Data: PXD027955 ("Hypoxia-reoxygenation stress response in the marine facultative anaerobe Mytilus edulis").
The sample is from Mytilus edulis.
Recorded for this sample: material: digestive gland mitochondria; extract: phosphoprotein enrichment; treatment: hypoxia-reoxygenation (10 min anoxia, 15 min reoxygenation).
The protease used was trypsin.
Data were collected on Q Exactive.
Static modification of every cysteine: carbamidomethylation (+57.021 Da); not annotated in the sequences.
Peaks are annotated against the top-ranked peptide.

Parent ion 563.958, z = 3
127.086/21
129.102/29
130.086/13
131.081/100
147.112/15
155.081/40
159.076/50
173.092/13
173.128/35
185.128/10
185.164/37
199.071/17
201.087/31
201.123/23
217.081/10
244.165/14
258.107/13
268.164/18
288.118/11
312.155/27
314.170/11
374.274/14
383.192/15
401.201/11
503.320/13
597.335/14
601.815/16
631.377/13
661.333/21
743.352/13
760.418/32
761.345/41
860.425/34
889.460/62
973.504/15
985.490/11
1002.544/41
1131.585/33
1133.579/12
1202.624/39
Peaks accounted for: 147.112 = y1 | 374.274 = y3 | 503.320 = y4 | 631.377 = y5 | 760.418 = y6 | 889.460 = y7 | 1002.544 = y8 | 1131.585 = y9 | 1202.624 = y10 | 601.815 = y10++ | 159.076 = b2 | 288.118 = b3 | 129.102 = y1-H2O | 130.086 = y1-NH3 | 131.081 = a2 | 173.092 = int(AE-CO) | 173.128 = int(SL-CO) | 185.128 = int(LA) | 199.071 = int(ES-H2O) | 201.087 = int(AE) | 201.123 = int(SL) | 217.081 = int(ES) | 258.107 = int(EQ) | 314.170 = int(LAE) | 401.201 = int(AESL)
Likeliest peptide: SAESLAEIEEQEKVK
Probability: 0.99
Modifications: none
Molecular formula: C71H120N18O29
Calculated monoisotopic mass: 1688.8469 Da
Bonds covered: 11 of 14
Precursor neutral mass: 1688.852 Da